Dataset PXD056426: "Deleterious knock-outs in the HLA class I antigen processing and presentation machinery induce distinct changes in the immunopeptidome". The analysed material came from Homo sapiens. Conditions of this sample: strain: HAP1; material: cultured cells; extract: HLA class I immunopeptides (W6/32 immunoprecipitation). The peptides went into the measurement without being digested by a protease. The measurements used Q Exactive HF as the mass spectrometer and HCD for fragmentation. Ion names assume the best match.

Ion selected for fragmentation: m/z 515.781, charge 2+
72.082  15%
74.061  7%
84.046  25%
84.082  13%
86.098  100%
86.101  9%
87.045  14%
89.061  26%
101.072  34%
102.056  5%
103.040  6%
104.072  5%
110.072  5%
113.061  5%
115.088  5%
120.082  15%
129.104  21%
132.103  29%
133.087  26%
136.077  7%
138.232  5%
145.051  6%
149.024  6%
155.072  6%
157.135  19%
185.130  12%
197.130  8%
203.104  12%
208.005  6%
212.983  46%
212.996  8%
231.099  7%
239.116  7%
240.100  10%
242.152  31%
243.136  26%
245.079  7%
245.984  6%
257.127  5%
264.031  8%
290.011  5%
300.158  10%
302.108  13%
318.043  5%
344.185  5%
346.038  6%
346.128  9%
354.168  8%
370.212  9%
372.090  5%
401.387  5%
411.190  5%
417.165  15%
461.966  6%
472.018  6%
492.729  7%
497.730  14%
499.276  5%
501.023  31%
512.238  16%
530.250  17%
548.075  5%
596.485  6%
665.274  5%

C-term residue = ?
Leucine or isoleucine [L/I].

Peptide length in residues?
It contains 9 residues.

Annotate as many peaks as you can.
132.103,y(1)
231.099,b(2)
346.128,b(3)
417.165,b(4)
530.250,b(5)
242.152,y(2)-H2O
243.136,y(2)-NH3
370.212,y(3)-H2O
512.238,b(5)-H2O
74.061,a(1)
203.104,a(2)
300.158,internal-DAL
84.046,imm E-H2O
86.098,imm L/I
101.072,imm Q
102.056,imm E

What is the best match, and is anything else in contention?
TEDALLQQL (very high)